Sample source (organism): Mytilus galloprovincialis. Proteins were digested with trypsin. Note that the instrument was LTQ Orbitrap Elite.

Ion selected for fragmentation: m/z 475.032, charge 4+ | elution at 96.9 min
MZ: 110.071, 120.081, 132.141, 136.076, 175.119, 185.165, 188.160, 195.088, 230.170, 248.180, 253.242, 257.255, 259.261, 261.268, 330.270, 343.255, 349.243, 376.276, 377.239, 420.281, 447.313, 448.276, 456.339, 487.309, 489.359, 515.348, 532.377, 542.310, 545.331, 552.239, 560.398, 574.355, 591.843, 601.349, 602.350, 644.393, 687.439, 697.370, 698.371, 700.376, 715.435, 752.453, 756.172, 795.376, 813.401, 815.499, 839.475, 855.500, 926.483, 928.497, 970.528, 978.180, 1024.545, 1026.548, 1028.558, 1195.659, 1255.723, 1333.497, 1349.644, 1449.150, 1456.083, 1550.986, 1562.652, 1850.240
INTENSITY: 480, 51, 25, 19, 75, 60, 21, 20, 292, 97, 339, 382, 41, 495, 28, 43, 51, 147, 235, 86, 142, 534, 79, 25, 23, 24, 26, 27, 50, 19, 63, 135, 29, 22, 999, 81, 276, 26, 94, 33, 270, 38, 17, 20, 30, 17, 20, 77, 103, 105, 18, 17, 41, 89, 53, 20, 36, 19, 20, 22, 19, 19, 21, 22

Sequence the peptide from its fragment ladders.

The uncharged mass of the precursor at m/z 475.032 (4+) is 1896.099 Da.

y ions read from the C-terminal end; the starting point is water plus a proton (19.018):
y1 175.119: +156.101 = R
y2 532.377: +357.258 = K(+229.16)
y ion 855.500: +323.123 = possibly H + W
y ion 970.528: +115.028 = D
What remains between the final y ion and the whole peptide (MH+)? 926.58 = an open gap

Take a proton (1.007) as the start and read the b series from the N-terminus:
b1 377.239: +376.232 = F with the terminal +229.16
b2 448.276: +71.037 = A
b3 545.331: +97.055 = P
b4 602.350: +57.019 = G
b5 715.435: +113.085 = L/I

Between the cleavages of b 715.435 and y 970.528, by the precursor mass: 212.15 = possibly L/I + V

The steps fix [+229.1629]-FAPGL[gap 212.15]D[gap 323.123]K[+229.1629]R, where a mass stands for residues that they leave open. L is written for L/I.

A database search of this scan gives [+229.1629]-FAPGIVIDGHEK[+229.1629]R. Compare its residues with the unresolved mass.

212.15: VI, 212.152 by calculation
323.123: GHE, 323.123 by calculation
The peptide's calculated mass is 1896.099 Da.

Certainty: 99%
Annotation: Imm-H = 110.071; Imm-F = 120.081; y1 = 175.119; GH internal = 195.088; intact tag = 230.170; a1 = 349.243; b1 = 377.239; a2 = 420.281; b2 = 448.276; EK[+229.1629] internal = 487.309; y2-NH3 = 515.348; y2 = 532.377; y7²⁺ = 542.310; b3 = 545.331; a4 = 574.355; y8²⁺ = 591.843; b4 = 602.350; y3-NH3 = 644.393; a5 = 687.439; b5 = 715.435; y5 = 855.500; y6 = 970.528